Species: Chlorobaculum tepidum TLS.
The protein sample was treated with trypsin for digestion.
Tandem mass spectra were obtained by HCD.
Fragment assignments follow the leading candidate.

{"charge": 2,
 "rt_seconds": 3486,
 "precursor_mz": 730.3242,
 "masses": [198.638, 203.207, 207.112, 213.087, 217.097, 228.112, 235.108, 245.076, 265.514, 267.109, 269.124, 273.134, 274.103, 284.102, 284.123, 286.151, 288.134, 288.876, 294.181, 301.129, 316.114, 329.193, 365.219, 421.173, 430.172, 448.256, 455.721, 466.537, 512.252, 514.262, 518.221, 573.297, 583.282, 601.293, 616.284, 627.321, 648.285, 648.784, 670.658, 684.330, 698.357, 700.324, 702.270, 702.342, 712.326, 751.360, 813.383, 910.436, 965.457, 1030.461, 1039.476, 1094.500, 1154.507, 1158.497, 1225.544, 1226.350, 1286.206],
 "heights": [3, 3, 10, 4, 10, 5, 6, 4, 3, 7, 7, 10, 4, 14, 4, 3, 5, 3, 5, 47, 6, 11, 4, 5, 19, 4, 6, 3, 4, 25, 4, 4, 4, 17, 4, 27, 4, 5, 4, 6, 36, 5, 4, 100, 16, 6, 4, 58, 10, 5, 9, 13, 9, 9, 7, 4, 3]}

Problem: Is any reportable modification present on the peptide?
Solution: No, there is none to report.

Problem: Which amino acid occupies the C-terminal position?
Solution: That is arginine (R).

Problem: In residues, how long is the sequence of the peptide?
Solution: 14 residues.

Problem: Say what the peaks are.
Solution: y3 329.193, y6 627.321, y7 698.357, y8 813.383, y9 910.436, y9 2+ 455.721, y10 1039.476, y11 1154.507, y12 1225.544, b2 235.108, b4 421.173, y5-H2O 512.252, b2-H2O 217.097, b3-H2O 288.134, a2 207.112, internal SAD 274.103, internal PDA 284.123, internal ADE 316.114

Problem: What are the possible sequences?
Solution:
- FSADEPDAPNSPGR	99%

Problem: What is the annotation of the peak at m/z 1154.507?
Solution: m/z 1154.507: y11, the last 11 residues (DEPDAPNSPGR), charge 1+.

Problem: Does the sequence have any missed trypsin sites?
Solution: None were missed.

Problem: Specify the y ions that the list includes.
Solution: y3, y6, y7, y8, y9, y10, y11 and y12.